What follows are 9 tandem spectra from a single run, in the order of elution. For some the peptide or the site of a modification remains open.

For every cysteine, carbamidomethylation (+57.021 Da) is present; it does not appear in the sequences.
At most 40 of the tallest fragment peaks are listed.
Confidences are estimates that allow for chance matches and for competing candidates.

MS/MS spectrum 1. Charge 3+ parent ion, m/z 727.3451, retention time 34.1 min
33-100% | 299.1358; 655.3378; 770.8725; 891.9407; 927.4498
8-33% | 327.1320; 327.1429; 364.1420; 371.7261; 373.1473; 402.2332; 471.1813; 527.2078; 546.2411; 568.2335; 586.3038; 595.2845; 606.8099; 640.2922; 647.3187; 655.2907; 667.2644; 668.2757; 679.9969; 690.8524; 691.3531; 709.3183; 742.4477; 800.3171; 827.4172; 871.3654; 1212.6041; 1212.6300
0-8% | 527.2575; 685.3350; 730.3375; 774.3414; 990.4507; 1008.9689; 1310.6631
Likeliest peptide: YYAELCAPPGNSDPEQLKK
Assignment confidence: almost certain, 99%
Matched intensity: 73%
Fragment ions: y6 742.4477 | y6^2+ 371.7261 | y11 1212.6300 | y11^2+ 606.8099 | y12^2+ +P 655.3378 | y13^2+ +A 690.8524 | y14^2+ +C 770.8725 | y15^2+ +L 827.4172 | y16^2+ +E 891.9407 | y17^2+ +A 927.4498 | y18^2+ +Y 1008.9689 | b2 +YY 327.1320 | b4 +AE 527.2078 | b5 +L 640.2922 | b6 +C 800.3171 | b7 +A 871.3654 | a2 299.1358 | PGNSD internal 471.1813 | PPGNSD internal 568.2335

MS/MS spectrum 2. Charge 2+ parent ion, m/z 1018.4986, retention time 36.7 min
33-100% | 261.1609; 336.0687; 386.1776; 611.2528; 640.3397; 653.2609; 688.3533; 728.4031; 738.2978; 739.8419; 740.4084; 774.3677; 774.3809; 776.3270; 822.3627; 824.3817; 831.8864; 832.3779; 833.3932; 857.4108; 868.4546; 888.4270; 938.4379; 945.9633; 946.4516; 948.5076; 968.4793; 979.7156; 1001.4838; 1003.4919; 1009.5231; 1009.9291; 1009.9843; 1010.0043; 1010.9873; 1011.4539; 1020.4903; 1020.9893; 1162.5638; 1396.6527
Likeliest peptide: FLIHEQQEHWAQDLNK
Assignment confidence: highly likely, 90%
Matched intensity: 30%
Fragment ions: y6 688.3533 | y11 1396.6527 | b2 +FL 261.1609 | b5 +IHE 640.3397 | b9 1162.5638 | b12^2+ +WAQ 774.3677 | b13^2+ +D 831.8864 | b14^2+ +L 888.4270 | y7-17 857.4108 | p-17^2+ 1009.9843 | WAQ internal 386.1776

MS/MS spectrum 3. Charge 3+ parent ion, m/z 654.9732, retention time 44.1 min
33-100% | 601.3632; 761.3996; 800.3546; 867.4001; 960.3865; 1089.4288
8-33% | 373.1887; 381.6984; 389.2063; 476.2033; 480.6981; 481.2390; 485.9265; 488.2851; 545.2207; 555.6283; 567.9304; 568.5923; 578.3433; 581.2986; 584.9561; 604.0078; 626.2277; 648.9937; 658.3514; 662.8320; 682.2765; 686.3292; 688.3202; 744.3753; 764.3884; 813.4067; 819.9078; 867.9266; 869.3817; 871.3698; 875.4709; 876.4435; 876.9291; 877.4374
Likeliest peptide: KPEGSWDCELCLVQNK
Assignment confidence: highly likely, 90%
Matched intensity: 48%
Fragment ions: y4 488.2851 | y5 +L 601.3632 | y6 +C 761.3996 | y14^2+ 869.3817 | b7 800.3546 | b8 +C 960.3865 | b8^2+ 480.6981 | b9 +E 1089.4288 | b9^2+ 545.2207 | y6-17 744.3753 | b5-18 481.2390 | CLV internal 373.1887

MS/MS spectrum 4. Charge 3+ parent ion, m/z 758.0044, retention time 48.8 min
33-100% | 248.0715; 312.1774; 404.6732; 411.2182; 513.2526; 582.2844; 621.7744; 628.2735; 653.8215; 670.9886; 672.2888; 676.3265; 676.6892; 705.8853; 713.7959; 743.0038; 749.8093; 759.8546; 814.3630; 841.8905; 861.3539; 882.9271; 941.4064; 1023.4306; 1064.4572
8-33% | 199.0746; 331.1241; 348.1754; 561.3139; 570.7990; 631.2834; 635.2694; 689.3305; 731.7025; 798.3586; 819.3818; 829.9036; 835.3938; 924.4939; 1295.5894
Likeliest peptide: VKDEEMEVTFSYWDGSGHR
Assignment confidence: highly likely, 90%
Matched intensity: 22%
Fragment ions: y2 +HR 312.1774 | y5 +GSG 513.2526 | y6 +D 628.2735 | y7 +W 814.3630 | y9 +SY 1064.4572 | b7 861.3539 | b11 1295.5894

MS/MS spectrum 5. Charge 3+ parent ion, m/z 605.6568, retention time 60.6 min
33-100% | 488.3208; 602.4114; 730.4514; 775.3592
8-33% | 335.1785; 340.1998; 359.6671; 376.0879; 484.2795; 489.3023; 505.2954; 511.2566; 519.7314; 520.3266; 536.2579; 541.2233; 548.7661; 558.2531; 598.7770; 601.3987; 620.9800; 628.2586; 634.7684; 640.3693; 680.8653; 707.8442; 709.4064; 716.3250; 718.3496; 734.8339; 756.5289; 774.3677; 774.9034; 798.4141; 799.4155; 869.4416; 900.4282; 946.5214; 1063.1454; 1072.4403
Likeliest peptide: GVILHDYADTELLLSR
Assignment confidence: highly likely, 90%
Matched intensity: 32%
Fragment ions: y4 488.3208 | y5 +L 601.3987 | y6 +E 730.4514 | y8 +DT 946.5214 | b5 520.3266 | b7 +DY 798.4141 | b8 +A 869.4416 | y12-18^2+ 707.8442 | b11-18^2+ 598.7770

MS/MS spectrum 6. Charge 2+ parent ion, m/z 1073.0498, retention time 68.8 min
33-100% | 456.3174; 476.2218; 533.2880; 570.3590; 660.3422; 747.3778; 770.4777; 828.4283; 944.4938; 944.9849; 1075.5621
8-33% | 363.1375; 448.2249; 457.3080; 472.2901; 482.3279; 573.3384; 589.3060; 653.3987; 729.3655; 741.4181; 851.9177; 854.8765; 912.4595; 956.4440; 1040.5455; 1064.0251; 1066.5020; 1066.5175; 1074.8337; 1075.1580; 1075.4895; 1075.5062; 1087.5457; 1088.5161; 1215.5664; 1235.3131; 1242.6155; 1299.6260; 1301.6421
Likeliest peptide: [Gln->pyro-Glu]-QHNILASVGEDEEGINPLVK
Assignment confidence: highly likely, 90%
Matched intensity: 48%
Fragment ions: y4 456.3174 | y5 +N 570.3590 | y11 1242.6155 | y12 +G 1299.6260 | b3 +[Gln->pyro-Glu]-QHN 363.1375 | b4 +I 476.2218 | b5 +L 589.3060 | b6 +A 660.3422 | b7 +S 747.3778 | b7-18 729.3655 | b8-18 828.4283 | a4 448.2249 | p-18^2+ 1064.0251

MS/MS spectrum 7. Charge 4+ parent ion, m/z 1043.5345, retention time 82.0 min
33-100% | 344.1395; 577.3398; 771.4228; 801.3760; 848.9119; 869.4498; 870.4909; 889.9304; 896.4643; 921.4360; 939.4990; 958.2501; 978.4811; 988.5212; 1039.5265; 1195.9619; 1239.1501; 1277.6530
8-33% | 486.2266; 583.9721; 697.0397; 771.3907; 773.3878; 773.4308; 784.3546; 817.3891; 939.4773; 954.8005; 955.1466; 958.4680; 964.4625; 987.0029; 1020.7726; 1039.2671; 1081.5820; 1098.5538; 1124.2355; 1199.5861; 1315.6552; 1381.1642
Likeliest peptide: IDDMLNVSGHLLSTAEVESALVEHEAVAEAAVVGHPHPVK
Assignment confidence: highly likely, 90%
Matched intensity: 46%
Fragment ions: y5 577.3398 | y7 +GH 771.4228 | y8 +V 870.4909 | y19^2+ 988.5212 | y20^3+ +L 697.0397 | y28^3+ 955.1466 | y33^3+ 1124.2355 | b3 +IDD 344.1395 | b7 801.3760 | b16^2+ 848.9119 | b21^2+ 1098.5538 | b26^2+ 1381.1642 | b7-17 784.3546 | b17-17^2+ 889.9304 | p-17^4+ 1039.2671 | p-17^4+ M+1 1039.5265

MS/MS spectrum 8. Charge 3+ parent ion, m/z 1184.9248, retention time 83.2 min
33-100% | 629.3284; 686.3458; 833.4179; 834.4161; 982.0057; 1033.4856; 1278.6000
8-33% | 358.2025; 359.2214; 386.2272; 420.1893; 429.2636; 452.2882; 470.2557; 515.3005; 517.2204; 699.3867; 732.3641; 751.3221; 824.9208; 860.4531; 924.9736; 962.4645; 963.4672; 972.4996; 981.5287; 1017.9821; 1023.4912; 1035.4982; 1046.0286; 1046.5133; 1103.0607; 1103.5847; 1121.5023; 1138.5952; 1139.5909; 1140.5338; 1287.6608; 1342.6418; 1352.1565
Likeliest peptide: LLPQPDPQQMAPIFASNLELASASAEFGPEQQK
Assignment confidence: about even, 60%
Alternatives: none of these, about even, 40%
Fragment ions: y5 629.3284 | y6 +G 686.3458 | y7 +F 833.4179 | y8 +E 962.4645 | y12 1278.6000 | b4 452.2882 | FASN internal 420.1893 | y8 M+1 963.4672

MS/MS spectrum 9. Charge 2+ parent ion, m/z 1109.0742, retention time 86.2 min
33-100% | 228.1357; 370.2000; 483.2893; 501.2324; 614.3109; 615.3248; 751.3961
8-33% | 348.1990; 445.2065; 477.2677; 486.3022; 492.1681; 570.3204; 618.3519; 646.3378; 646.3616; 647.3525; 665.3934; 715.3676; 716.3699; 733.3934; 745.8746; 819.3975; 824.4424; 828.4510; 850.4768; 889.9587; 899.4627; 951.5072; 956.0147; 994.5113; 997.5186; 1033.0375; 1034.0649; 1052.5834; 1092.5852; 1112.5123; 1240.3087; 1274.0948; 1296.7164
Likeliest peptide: NLAALYSIGDTFTVFQTLDK
Assignment confidence: highly likely, 90%
Matched intensity: 32%
Fragment ions: y6 751.3961 | y7 +V 850.4768 | y8 +T 951.5072 | b2 +NL 228.1357 | b5 +AAL 483.2893 | b6 +Y 646.3616 | b7 +S 733.3934 | b7-18 715.3676 | b7-17 716.3699 | b8-18 828.4510

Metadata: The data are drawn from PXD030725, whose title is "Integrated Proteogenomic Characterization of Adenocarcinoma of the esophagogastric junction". The sample analysed here came from Homo sapiens. Proteomic and phosphoproteomic profiling of esophagogastric junction adenocarcinoma tumors and paired normal adjacent tissues from patients. The design supports tumor versus normal adjacent tissue comparisons and comparison of proteomic subtypes among tumors. Recorded for this sample: material: esophagogastric junction tissue. For digestion, trypsin was used. What were the spectra measured on? autoflex.